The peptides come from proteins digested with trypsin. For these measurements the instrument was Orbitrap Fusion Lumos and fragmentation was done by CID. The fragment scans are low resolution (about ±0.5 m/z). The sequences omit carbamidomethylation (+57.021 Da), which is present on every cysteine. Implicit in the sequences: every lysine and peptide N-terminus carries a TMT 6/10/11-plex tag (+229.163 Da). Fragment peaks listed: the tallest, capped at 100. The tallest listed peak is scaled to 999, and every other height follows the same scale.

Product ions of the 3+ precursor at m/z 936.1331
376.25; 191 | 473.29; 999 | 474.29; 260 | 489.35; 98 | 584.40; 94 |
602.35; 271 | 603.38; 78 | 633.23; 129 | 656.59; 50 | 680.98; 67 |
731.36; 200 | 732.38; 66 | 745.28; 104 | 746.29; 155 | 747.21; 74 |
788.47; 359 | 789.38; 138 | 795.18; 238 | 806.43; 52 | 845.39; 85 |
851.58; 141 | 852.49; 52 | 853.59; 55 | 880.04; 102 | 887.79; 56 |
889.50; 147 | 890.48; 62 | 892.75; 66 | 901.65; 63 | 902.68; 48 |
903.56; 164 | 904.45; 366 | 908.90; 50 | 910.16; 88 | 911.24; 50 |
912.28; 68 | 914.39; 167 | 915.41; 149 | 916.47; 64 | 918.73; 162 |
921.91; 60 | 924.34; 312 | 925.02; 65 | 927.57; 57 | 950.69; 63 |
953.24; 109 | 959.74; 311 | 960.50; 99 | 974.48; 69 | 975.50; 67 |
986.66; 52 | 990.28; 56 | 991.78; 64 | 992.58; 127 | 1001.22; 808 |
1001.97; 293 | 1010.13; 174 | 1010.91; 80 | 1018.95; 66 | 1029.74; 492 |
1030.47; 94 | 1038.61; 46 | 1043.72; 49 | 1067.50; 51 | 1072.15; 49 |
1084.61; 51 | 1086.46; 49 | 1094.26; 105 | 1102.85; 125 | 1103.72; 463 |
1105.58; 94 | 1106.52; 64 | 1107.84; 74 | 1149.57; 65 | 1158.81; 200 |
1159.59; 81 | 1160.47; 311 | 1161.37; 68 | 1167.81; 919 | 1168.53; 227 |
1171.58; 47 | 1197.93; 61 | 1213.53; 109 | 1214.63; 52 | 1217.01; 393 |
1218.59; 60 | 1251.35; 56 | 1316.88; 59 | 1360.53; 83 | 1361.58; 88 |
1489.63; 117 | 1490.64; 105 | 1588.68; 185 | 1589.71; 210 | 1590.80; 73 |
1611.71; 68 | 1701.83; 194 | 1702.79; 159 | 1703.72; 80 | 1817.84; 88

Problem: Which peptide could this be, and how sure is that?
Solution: LFCDFGDEFEVLDTTGEEPK (0.99)

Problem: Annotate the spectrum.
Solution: 376.25 [y1], 473.29 [y2], 474.29 [y2 M+1], 584.40 [y3-H2O], 602.35 [y3], 603.38 [y3 M+1], 731.36 [y4], 732.38 [y4 M+1], 745.28 [b10^2], 788.47 [y5], 789.38 [y5 M+1], 795.18 [b11^2], 851.58 [b12^2], 889.50 [y6], 890.48 [y6 M+1], 908.90 [b13^2], 912.28 [b5], 959.74 [b14^2], 1001.22 [b15-H2O^2], 1010.13 [b15^2], 1029.74 [b16-H2O^2], 1038.61 [b16^2], 1084.61 [b7], 1094.26 [b17-H2O^2], 1102.85 [b17^2], 1105.58 [y8], 1106.52 [y8 M+1], 1158.81 [y18^2 or b18-H2O^2], 1167.81 [b18^2], 1213.53 [b8], 1214.63 [b8 M+1], 1218.59 [y9], 1360.53 [b9], 1361.58 [b9 M+1], 1489.63 [b10], 1490.64 [b10 M+1], 1588.68 [b11], 1589.71 [b11 M+1], 1701.83 [b12], 1702.79 [b12 M+1]

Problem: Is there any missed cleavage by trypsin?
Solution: None were missed.

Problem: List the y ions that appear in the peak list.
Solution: y1, y2, y3, y4, y5, y6, y8 and y9.